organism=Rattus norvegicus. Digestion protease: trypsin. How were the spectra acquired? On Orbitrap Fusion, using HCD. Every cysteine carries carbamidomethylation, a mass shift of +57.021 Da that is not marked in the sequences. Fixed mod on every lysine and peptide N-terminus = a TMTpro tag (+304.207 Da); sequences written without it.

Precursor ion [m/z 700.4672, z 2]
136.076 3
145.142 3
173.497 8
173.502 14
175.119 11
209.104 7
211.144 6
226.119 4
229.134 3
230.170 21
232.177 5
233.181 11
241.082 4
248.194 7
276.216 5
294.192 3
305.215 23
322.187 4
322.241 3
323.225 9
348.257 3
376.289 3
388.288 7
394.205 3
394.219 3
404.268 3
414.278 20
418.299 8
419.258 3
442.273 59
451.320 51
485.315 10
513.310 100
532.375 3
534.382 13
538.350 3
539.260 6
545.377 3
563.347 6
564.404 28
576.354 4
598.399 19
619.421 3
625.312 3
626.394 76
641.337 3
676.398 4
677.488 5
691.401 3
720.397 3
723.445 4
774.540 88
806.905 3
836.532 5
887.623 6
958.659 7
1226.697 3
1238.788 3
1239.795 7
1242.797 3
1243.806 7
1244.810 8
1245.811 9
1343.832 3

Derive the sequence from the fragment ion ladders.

The neutral mass calculated from the precursor m/z 700.4672 and charge 2+ is 1398.920 Da.

For the y series, read from the C-terminus and start from water plus a proton (19.018):
y1 451.320: +432.302 = K(+304.21)
y2 564.404: +113.084 = L/I
y3 677.488: +113.084 = L/I
y4 774.540: +97.052 = P
y5 887.623: +113.083 = L/I
y6 958.659: +71.036 = A
End of the y ladder to MH+: 441.27 = H with the terminal +304.21

The b series is read from the N-terminus and starts from a proton (1.007):
b1 442.273: +441.266 = H with the terminal +304.21
b2 513.310: +71.037 = A
b3 626.394: +113.084 = L/I
b4 723.445: +97.051 = P
b5 836.532: +113.087 = L/I
Remaining mass between the last b ion and MH+ - H2O: 545.38 = maybe K(+304.21) + L/I; order not shown

The spectrum matches HAIPIIK, whose calculated mass is 1398.921 Da. These steps cannot tell L from I.

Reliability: 0.99
Fragment assignments: 513.31 is b2, 774.54 is y4, 626.39 is b3, 442.27 is b1, 451.32 is y1, 564.40 is y2, 305.22 is intact tag, 414.28 is a1, 598.40 is a3, 485.32 is a2, 958.66 is y6, 887.62 is y5, 211.14 is int IP, 677.49 is y3, 836.53 is b5, 723.45 is b4